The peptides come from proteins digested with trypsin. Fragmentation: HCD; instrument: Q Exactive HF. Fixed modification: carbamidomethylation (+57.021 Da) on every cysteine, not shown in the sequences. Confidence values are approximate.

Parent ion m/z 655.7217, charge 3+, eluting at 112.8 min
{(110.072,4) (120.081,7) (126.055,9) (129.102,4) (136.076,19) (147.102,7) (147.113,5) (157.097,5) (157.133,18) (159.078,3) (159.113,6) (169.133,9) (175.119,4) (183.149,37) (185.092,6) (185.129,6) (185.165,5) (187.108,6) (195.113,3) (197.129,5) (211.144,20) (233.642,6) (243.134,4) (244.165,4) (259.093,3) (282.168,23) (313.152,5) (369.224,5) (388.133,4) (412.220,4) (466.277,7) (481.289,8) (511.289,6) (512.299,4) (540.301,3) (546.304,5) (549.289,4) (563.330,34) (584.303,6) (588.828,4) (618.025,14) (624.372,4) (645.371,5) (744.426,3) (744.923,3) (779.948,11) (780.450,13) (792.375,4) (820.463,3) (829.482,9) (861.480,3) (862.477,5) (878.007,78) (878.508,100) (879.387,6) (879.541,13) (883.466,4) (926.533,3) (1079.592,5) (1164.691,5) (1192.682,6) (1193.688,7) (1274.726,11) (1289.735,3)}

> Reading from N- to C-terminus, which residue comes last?
Arginine, written R.

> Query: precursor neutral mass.
From (m/z − 1.00728) × 3 we get 1964.143 Da.

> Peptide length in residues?
Residue count: 19.

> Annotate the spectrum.
y1 = 175.119 | y3 = 369.224 | y4 = 466.277 | y4 2+ = 233.642 | y5 = 563.330 | y5 2+ = 282.168 | y8 = 820.463 | y12 = 1274.726 | y14 2+ = 744.426 | y15 2+ = 779.948 | y16 2+ = 829.482 | y17 2+ = 878.007 | y18 2+ = 926.533 | y18 3+ = 618.025 | b2 = 211.144 | b13 = 1289.735 | b13 2+ = 645.371 | y5-NH3 = 546.304 | a2 = 183.149 | int(PV-CO) = 169.133 | int(PP) = 195.113 | int(PV) = 197.129 | int(PVAGR) = 481.289 | immonium F = 120.081 | y14 2+ isotope = 744.923 | y15 2+ isotope = 780.450 | y17 2+ isotope = 878.508

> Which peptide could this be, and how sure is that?
LPPVAGRPPLFSGIPPPPR (99%)